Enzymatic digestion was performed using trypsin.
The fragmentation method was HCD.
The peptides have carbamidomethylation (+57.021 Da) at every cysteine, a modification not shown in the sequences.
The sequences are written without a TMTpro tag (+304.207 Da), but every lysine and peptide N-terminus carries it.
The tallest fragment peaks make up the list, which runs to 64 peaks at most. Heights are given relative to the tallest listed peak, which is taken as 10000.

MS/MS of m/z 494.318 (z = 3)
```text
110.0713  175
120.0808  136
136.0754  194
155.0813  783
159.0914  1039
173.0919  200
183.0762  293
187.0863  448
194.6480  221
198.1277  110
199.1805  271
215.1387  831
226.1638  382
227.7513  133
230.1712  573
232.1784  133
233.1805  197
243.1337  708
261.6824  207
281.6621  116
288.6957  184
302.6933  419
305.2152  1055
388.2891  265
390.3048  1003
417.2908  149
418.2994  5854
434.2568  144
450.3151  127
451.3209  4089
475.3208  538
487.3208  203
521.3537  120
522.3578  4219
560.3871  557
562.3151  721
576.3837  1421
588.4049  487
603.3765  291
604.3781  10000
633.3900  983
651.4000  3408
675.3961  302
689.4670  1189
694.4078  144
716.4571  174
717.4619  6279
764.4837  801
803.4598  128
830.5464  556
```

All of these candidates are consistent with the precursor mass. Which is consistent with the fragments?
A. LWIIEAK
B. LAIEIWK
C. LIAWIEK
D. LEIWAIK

Answer: A, LWIIEAK. How many b and y ions match? 10 for A, 3 for B, 3 for C and 3 for D.

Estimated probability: 0.99
Explained peaks: 159.0914 = Imm-W; 215.1387 = int(IE-28); 226.1638 = y_1^2; 243.1337 = int(IE); 261.6824 = y_2^2; 305.2152 = cleaved tag; 390.3048 = a_1; 418.2994 = b_1; 451.3209 = y_1; 522.3578 = y_2; 576.3837 = a_2; 604.3781 = b_2; 633.3900 = y_3-18; 651.4000 = y_3; 689.4670 = a_3; 717.4619 = b_3; 764.4837 = y_4; 830.5464 = b_4